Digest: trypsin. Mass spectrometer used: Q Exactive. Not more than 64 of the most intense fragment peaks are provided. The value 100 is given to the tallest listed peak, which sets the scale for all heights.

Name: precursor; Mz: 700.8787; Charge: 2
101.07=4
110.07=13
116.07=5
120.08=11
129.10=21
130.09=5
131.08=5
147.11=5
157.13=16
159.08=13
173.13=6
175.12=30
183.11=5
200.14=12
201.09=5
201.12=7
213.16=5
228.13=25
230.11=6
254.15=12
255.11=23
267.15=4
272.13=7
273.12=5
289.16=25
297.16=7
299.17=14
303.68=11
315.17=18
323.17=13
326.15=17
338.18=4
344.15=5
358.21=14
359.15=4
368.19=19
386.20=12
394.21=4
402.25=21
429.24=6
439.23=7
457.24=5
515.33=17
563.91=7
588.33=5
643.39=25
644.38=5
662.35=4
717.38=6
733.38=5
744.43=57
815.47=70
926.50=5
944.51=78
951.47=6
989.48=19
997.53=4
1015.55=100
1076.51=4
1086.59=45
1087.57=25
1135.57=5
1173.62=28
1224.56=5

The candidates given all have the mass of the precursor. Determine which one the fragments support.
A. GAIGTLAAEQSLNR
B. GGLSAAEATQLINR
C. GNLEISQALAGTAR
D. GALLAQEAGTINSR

Pick B, GGLSAAEATQLINR.

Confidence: 99%
Identified fragments:
101.07 → imm Q
131.08 → int SA-28
159.08 → int SA
173.13 → int LS-28
175.12 → y1
183.11 → int LS-18
200.14 → a3
201.09 → int AE
201.12 → int LS
228.13 → b3
230.11 → int TQ
272.13 → y2-17
289.16 → y2
297.16 → b4-18
315.17 → b4
358.21 → a5
359.15 → int SAAE
368.19 → b5-18
386.20 → b5
402.25 → y3
429.24 → a6
439.23 → b6-18
457.24 → b6
515.33 → y4
643.39 → y5
744.43 → y6
815.47 → y7
926.50 → y8-18
944.51 → y8
997.53 → y9-18
1015.55 → y9
1086.59 → y10
1173.62 → y11